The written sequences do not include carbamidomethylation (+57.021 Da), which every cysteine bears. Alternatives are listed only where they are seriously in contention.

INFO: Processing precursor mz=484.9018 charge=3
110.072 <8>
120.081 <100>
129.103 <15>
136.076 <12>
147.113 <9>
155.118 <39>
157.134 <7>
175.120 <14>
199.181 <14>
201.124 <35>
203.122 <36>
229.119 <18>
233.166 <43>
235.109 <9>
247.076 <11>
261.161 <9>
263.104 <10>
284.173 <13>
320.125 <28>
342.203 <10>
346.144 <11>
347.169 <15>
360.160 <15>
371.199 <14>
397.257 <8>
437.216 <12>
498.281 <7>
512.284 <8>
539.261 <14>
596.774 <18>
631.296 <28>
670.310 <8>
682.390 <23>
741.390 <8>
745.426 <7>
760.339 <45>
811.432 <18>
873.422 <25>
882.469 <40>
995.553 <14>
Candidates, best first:
1. IFDGFLEFHGDR (0.99)
Modified residues: none
Chemical formula: C68H93N17O19
Theoretical neutral mass: 1451.6834 Da
Precursor error: +0.1 ppm
Explained intensity: 49%
Bond coverage: 8 of 11
Neutral mass: 1451.684 Da
Order taken from the database: G4-F5, F8-H9, G10-D11
Identified fragments: imm(H) at 110.072, imm(F) at 120.081, y1 at 175.120, a2 at 233.166, int. FD-28 at 235.109, b2 at 261.161, int. FD at 263.104, int. FDG at 320.125, y3 at 347.169, y7^2 at 437.216, y9^2 at 539.261, y10^2 at 596.774, y5 at 631.296, y11^2 at 670.310, y6 at 760.339, y7 at 873.422

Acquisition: The sample: organism: mouse cecal microbiota; treatment: 100% U-13C glucose labelling; medium: deoxygenated M9 medium with 0.3 g/L sodium thioglycolate; setting: anaerobic incubation. The proteins were cleaved with trypsin. Instrument: Orbitrap Fusion Lumos; fragmentation: HCD.